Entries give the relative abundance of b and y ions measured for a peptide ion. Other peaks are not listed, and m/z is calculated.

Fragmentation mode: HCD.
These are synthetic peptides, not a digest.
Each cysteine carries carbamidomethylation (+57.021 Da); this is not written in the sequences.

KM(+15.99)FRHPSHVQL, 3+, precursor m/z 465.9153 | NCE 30
132.102  29 "y1", 260.160  18 "y2", 276.138  2 "b2", 340.690  6 "y6²⁺"
358.687  7 "b5²⁺", 359.229  3 "y3", 407.213  9 "b6²⁺", 409.219  2 "y7²⁺"
423.206  2 "b3", 450.729  4 "b7²⁺", 519.259  100 "b8²⁺", 568.793  99 "b9²⁺"
632.822  36 "b10²⁺", 634.322  11 "y10²⁺", 680.373  4 "y6", 716.366  5 "b5"

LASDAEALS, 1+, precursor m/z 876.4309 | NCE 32
185.128  46 "b2", 272.160  13 "b3", 387.187  28 "b4", 458.225  43 "b5"
587.267  100 "b6", 658.304  96 "b7", 771.388  17 "b8"

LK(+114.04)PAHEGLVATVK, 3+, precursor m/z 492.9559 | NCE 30
147.113  17 "y1", 246.181  6 "y2", 331.193  9 "b5²⁺", 347.229  4 "y3"
356.229  12 "b2", 395.714  7 "b6²⁺", 418.266  7 "y4", 424.225  4 "b7²⁺"
477.274  33 "y9²⁺", 480.767  7 "b8²⁺", 512.793  8 "y10²⁺", 517.334  7 "y5"
524.319  4 "b4", 530.301  5 "b9²⁺", 561.319  100 "y11²⁺", 565.819  5 "b10²⁺"
616.343  5 "b11²⁺", 630.419  2 "y6", 661.378  3 "b5", 682.388  22 "y12²⁺"
687.440  22 "y7", 816.483  19 "y8", 953.541  5 "y9", 960.526  2 "b8"
1024.579  2 "y10", 1121.631  1 "y11"

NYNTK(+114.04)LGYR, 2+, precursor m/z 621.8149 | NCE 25
175.119  10 "y1", 278.114  44 "b2", 338.182  9 "y2", 395.204  45 "y3"
483.262  19 "y7²⁺", 493.204  8 "b4", 508.288  47 "y4", 564.793  49 "y8²⁺"
735.342  8 "b5", 750.426  20 "y5", 848.426  9 "b6", 851.473  44 "y6"
965.516  100 "y7", 1128.580  7 "y8"

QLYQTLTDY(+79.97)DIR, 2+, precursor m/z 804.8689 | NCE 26
175.119  10 "y1", 242.150  37 "b2", 288.203  39 "y2", 403.230  3 "y3"
405.213  22 "b3", 602.766  9 "y9²⁺", 634.320  4 "b5", 646.260  6 "y4"
684.298  12 "y10²⁺", 747.404  4 "b6", 761.287  24 "y5", 862.334  100 "y6"
975.418  61 "y7", 1076.466  88 "y8", 1204.525  5 "y9", 1367.588  44 "y10"